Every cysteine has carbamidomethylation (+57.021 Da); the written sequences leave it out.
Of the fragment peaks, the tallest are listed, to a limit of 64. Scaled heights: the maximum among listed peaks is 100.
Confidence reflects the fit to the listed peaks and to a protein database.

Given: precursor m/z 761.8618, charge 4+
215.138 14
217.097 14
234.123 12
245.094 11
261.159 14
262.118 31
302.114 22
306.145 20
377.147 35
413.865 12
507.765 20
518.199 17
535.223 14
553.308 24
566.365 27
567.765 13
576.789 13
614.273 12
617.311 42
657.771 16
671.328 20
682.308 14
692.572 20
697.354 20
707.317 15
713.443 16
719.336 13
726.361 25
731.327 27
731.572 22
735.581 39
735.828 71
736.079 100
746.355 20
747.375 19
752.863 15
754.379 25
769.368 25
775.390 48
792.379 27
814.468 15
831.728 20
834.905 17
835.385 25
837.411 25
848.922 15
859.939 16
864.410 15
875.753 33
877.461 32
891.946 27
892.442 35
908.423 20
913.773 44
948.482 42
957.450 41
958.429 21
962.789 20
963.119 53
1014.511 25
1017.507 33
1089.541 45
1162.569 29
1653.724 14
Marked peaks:
617.311	y5
877.461	y7
1014.511	y8
507.765	y8²⁺
697.354	y11²⁺
834.905	y13²⁺
891.946	y14²⁺
948.482	y15²⁺
726.361	y18³⁺
1162.569	y19²⁺
775.390	y19³⁺
837.411	y20³⁺
875.753	y21³⁺
913.773	y22³⁺
962.789	y23³⁺
306.145	b3
535.223	b5
957.450	b24³⁺
553.308	y5-CH4SO
746.355	y6-H2O
567.765	y9-NH3²⁺
752.863	y12-NH3²⁺
859.939	y14-CH4SO²⁺
518.199	b5-NH3
377.147	int(FND)
892.442	y14²⁺ iso1
963.119	y23³⁺ iso1
Sequence: SAFNDWFSGHLNFQIEHHLFPTM(ox)PR (99%)
Elemental formula: C141H194N38O37S
Calculated monoisotopic mass: 3043.4188 Da
From protein: Acyl-CoA (8-3)-desaturase (FADS1, O60427)
Protein's organism: Homo sapiens
Measured neutral mass: 3043.418 Da
Order not fixed by the main ion series: S1-A2, S8-H10, F13-Q14, I15-H17, L19-F20, P21-P24

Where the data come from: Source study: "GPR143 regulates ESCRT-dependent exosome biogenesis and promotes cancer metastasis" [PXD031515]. The sample material stems from Homo sapiens. The mass spectrometer was Q Exactive.